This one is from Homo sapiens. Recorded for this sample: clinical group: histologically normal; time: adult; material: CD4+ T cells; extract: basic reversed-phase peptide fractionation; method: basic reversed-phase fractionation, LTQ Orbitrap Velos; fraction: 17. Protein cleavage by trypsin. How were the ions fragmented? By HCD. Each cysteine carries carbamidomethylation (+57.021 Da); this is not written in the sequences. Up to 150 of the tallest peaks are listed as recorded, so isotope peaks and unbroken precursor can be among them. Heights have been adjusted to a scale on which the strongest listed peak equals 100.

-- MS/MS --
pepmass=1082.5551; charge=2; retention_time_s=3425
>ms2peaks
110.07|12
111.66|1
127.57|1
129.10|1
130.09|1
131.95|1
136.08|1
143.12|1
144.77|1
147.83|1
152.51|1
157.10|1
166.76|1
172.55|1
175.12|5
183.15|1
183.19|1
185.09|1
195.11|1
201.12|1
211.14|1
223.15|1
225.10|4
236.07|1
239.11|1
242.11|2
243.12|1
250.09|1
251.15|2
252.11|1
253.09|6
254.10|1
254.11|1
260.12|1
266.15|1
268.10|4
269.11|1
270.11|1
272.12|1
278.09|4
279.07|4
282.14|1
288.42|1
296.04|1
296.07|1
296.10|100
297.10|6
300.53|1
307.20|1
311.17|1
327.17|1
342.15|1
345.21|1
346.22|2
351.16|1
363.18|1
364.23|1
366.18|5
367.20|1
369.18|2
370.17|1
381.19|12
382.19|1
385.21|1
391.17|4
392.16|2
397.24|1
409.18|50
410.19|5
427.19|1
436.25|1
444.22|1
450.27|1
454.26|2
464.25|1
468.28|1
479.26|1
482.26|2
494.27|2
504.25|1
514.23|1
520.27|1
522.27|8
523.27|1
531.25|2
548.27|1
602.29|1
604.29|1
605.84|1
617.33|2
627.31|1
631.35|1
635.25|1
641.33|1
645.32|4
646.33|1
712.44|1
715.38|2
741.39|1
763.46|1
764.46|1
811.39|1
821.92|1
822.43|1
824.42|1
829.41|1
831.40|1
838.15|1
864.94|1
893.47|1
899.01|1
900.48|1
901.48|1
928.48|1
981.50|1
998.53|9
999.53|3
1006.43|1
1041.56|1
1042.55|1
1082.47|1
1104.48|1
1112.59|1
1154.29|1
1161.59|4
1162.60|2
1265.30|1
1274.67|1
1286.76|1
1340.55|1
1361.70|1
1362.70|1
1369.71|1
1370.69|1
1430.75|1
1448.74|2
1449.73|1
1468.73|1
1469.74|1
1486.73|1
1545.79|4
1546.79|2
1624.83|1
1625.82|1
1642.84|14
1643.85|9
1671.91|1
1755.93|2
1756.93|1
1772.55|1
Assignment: (carb)-DHILPPSSIYPSVLASGPDR
ID confidence: firm, 99%
Elemental formula: C96H150N26O31
Monoisotopic mass: 2163.0960 Da
Intensity explained: 82%
Protein: Diacylglycerol kinase alpha (DGKA, P23743)
Neutral mass: 2163.096 Da
Peak identities: 110.07: Imm-H | 136.08: Imm-Y | 157.10: internal-PS-CO | 175.12: y1 | 183.15: internal-LP-CO | 185.09: internal-PS | 195.11: internal-PP | 201.12: internal-SI | 211.14: internal-LP | 223.15: internal-HI-CO | 242.11: internal-SGP | 243.12: internal-SGP iso1 | 251.15: internal-HI | 254.11: internal-PSS-H2O | 268.10: a2 | 269.11: a2 iso1 | 270.11: internal-GPD | 272.12: internal-PSS | 278.09: b2-H2O | 282.14: internal-PPS | 296.10: b2 | 297.10: b2 iso1 | 364.23: internal-HIL | 369.18: internal-PPSS | 370.17: y3-NH3 | 381.19: a3 | 382.19: a3 iso1 | 385.21: internal-PSSI | 391.17: b3-H2O | 397.24: internal-PSVL | 409.18: b3 | 410.19: b3 iso1 | 427.19: y4-NH3 | 444.22: y4 | 468.28: internal-PSVLA | 482.26: internal-PPSSI | 494.27: a4 | 504.25: b4-H2O | 514.23: y5-NH3 | 522.27: b4 | 523.27: b4 iso1 | 531.25: y5 | 548.27: internal-PSSIY | 602.29: y6 | 645.32: internal-PPSSIY | 646.33: internal-PPSSIY iso1 | 715.38: y7 | 821.92: y16²⁺ | 901.48: y9 | 981.50: y10-NH3 | 998.53: y10 | 999.53: y10 iso1 | 1161.59: y11 | 1162.60: y11 iso1 | 1274.67: y12 | 1361.70: y13 | 1362.70: y13 iso1 | 1448.74: y14 | 1449.73: y14 iso1 | 1545.79: y15 | 1546.79: y15 iso1 | 1624.83: y16-H2O | 1625.82: y16-H2O iso1 | 1642.84: y16 | 1643.85: y16 iso1 | 1755.93: y17 | 1756.93: y17 iso1